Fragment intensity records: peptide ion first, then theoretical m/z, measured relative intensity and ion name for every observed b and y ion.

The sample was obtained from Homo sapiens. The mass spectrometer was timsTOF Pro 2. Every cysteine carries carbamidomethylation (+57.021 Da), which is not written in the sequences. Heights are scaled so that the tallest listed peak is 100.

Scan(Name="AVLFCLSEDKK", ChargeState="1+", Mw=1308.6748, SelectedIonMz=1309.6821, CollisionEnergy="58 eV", m_z=np.array([390.235,431.265,519.277,591.296,606.309,704.380,719.393,791.412,879.424,920.455,1035.482,1139.577,1163.577]), RelativeIntensity=np.array([30,49,33,35,23,48,29,42,100,20,21,20,40]), label=["y3","b4","y4","b5","y5","b6","y6","b7","y7","b8","b9","y9","b10"])

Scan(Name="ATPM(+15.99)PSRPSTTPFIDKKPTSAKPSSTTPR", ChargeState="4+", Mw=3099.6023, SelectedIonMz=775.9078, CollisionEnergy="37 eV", m_z=np.array([373.196,437.243,615.328,648.331,679.375,743.423,745.384,757.366,873.479,944.516,979.539,1031.548,1172.629,1229.648,1357.743]), RelativeIntensity=np.array([67,56,100,53,34,25,39,86,81,12,79,15,75,12,12]), label=["y7(2+)","y8(2+)","y12(2+)","y6","y13(2+)","y14(2+)","y7","b7","y8","y9","y18(2+)","y10","y22(2+)","y12","y13"])

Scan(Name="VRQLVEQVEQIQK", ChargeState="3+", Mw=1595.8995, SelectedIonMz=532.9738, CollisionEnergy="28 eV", m_z=np.array([384.235,388.255,427.248,476.782,497.319,596.388,605.333,645.357,661.875,725.430,744.425,853.489,872.484,1001.526]), RelativeIntensity=np.array([87,29,57,30,74,55,91,100,13,82,34,14,78,31]), label=["b3","y3","b7(2+)","b8(2+)","b4","b5","b10(2+)","y5","b11(2+)","b6","y6","b7","y7","y8"])

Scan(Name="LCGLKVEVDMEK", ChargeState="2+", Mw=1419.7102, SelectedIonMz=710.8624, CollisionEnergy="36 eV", m_z=np.array([331.143,444.228,849.402,899.502,1145.569,1147.603]), RelativeIntensity=np.array([100,43,29,25,34,16]), label=["b3","b4","y7","b8","b10","y10"])

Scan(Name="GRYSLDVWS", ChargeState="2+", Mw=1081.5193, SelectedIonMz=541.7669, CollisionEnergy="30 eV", m_z=np.array([292.129,391.198,464.225,506.225,692.336,791.405,977.484]), RelativeIntensity=np.array([5,13,43,27,100,43,26]), label=["y2","y3","b4","y4","b6","b7","b8"])

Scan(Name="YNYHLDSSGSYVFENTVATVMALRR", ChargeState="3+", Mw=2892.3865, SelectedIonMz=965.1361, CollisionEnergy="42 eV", m_z=np.array([278.114,444.304,515.341,578.236,691.320,806.347,846.498,893.379,1001.015,1044.531,1102.044,1158.586,1227.116,1308.647,1360.145]), RelativeIntensity=np.array([12,54,100,13,43,74,71,30,27,33,11,13,12,55,53]), label=["b2","y3","y4","b4","b5","b6","y7","b7","y18(2+)","y19(2+)","y20(2+)","y21(2+)","y22(2+)","y23(2+)","b24(2+)"])

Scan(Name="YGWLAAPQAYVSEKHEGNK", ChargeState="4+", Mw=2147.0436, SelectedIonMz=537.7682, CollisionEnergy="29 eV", m_z=np.array([318.177,356.690,407.171,421.212,447.220,464.728,514.262,520.255,584.279,591.293,595.794,631.312,662.330,695.341,712.374,743.868,841.416,851.423,887.441,928.448,944.455,1027.517,1190.580,1261.617]), RelativeIntensity=np.array([42,11,45,27,53,100,48,86,49,26,97,23,61,24,25,46,11,25,11,44,11,11,10,22]), label=["y3","y6(2+)","b3","y7(2+)","y4","y8(2+)","y9(2+)","b4","y5","b5","y10(2+)","y11(2+)","b6","y12(2+)","y6","y13(2+)","y7","b15(2+)","b8","y8","b17(2+)","y9","y10","y11"])

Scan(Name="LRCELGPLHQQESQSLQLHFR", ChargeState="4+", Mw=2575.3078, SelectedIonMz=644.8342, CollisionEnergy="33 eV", m_z=np.array([286.669,322.187,407.240,430.223,450.756,459.246,538.787,559.266,572.330,602.816,622.823,666.846,672.350,700.389,729.371,731.367,750.881,774.883,813.473,838.912,882.428,900.505,939.508,1059.542,1076.567,1204.625,1244.638,1372.697]), RelativeIntensity=np.array([53,77,48,39,77,53,33,58,100,54,9,29,41,75,30,34,24,38,51,29,9,22,18,8,37,43,8,19]), label=["y4(2+)","y2","y6(2+)","b3","y7(2+)","y3","b9(2+)","b4","y4","b10(2+)","y10(2+)","b11(2+)","b5","y5","b6","b12(2+)","y12(2+)","b13(2+)","y6","b14(2+)","b15(2+)","y7","b8","b18(2+)","b9","b10","y10","y11"])

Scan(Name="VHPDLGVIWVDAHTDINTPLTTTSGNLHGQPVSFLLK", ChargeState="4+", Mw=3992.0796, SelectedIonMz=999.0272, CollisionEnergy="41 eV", m_z=np.array([237.135,619.320,748.915,799.438,803.503,900.486,992.500,1056.078,1113.100,1116.620,1125.641,1227.155,1346.209,1698.917]), RelativeIntensity=np.array([100,9,56,37,41,44,9,36,30,41,19,25,9,65]), label=["b2","b6","y14(2+)","y15(2+)","y7","y17(2+)","b18(2+)","y20(2+)","y21(2+)","b10","y10","y23(2+)","y25(2+)","y16"])

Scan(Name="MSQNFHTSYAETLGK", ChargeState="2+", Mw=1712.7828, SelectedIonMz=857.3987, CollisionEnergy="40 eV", m_z=np.array([317.218,347.138,418.266,461.181,547.309,608.250,618.346,745.309,781.409,846.356,868.441,933.388,969.489,1096.452,1106.548,1167.489,1253.616,1296.531,1367.659,1397.579,1510.663,1567.685]), RelativeIntensity=np.array([58,71,59,77,89,100,70,32,15,15,12,29,79,15,12,15,27,27,27,25,12,14]), label=["y3","b3","y4","b4","y5","b5","y6","b6","y7","b7","y8","b8","y9","b9","y10","b10","y11","b11","y12","b12","b13","b14"])

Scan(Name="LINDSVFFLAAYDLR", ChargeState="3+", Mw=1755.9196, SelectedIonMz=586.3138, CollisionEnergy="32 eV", m_z=np.array([288.203,403.230,456.245,543.277,566.293,637.330,642.346,708.367,789.414,821.452,968.520,1115.588]), RelativeIntensity=np.array([56,48,26,26,53,100,13,83,74,29,22,16]), label=["y2","y3","b4","b5","y4","y5","b6","y6","b7","y7","y8","y9"])

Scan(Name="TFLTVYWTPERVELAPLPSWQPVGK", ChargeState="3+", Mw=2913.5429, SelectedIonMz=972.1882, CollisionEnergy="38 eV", m_z=np.array([249.123,362.207,554.811,562.324,725.387,747.393,811.914,898.478,952.025,1002.549,1108.615,1177.121,1179.652]), RelativeIntensity=np.array([86,37,71,40,56,60,74,30,20,100,17,16,63]), label=["b2","b3","y10(2+)","b5","b6","b12(2+)","b13(2+)","y8","y17(2+)","y18(2+)","y10","y20(2+)","y11"])